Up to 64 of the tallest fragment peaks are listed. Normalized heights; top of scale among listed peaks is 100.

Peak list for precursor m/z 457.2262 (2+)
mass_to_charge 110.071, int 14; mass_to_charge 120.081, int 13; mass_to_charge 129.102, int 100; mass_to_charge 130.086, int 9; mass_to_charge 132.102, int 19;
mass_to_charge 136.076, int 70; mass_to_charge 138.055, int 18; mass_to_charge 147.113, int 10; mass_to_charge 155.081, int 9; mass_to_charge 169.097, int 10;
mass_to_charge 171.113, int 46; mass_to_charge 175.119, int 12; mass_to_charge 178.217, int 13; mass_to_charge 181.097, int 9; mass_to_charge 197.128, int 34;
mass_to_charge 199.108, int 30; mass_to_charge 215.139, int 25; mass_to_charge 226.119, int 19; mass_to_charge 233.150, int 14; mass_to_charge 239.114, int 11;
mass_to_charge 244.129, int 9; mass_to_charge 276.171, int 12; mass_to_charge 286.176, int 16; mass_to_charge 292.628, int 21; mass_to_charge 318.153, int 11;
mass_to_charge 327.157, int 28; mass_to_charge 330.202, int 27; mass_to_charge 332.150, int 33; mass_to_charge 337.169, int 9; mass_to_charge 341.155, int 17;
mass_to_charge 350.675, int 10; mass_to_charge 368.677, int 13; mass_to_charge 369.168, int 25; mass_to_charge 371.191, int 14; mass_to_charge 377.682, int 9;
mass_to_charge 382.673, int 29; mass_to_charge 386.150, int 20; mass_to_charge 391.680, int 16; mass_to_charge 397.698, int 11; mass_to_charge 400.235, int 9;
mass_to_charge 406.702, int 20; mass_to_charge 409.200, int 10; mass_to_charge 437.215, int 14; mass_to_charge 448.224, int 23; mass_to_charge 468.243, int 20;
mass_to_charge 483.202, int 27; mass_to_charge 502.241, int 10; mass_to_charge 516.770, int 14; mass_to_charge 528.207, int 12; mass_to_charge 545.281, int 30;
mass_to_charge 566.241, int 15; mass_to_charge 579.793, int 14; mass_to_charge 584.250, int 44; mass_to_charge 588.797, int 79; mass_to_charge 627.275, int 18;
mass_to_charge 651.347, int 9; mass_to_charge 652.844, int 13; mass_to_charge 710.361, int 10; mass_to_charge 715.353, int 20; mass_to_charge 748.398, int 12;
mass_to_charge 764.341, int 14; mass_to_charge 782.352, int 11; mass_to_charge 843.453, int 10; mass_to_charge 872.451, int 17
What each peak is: Imm-H 110.071, y1 132.102, a2 171.113, b2-H2O 181.097, b2 199.108, y2-H2O 215.139, y2 233.150, b5++ 292.628, y3 330.202, b6-H2O++ 332.150, b6++ 341.155, b7-H2O++ 382.673, int THM(ox) 386.150, b7++ 391.680, y7-H2O++ 397.698, y7++ 406.702, b4 437.215, precursor-H2O++ 448.224, int PTHM(ox) 483.202, b5-H2O 566.241, b5 584.250, y6-CH4SO 651.347, y6 715.353, y7-CH4SO 748.398, b7-H2O 764.341, b7 782.352
Sequence: TPTHM(ox)PTI - 0.99
Mods: oxidation on M5
Chemical formula: C39H64N10O13S
Calculated mass: 912.4375 Da
Mass error: +0.4 ppm
Bond coverage: 6 of 7
Source protein: Ubiquitin carboxyl-terminal hydrolase 36 (USP36, Q9P275)
Protein positions: 521-528
Organism: Homo sapiens
Order not shown by the fragments: T3-H4

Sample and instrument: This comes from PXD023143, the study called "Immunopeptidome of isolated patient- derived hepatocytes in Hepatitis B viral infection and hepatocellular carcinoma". The biological source of the sample is Homo sapiens. Sample conditions: extract: HLA-I bound peptides (immunoprecipitation). Enzyme field: none; sample not digested. Tandem mass spectra were obtained on Orbitrap Fusion Lumos by means of HCD fragmentation.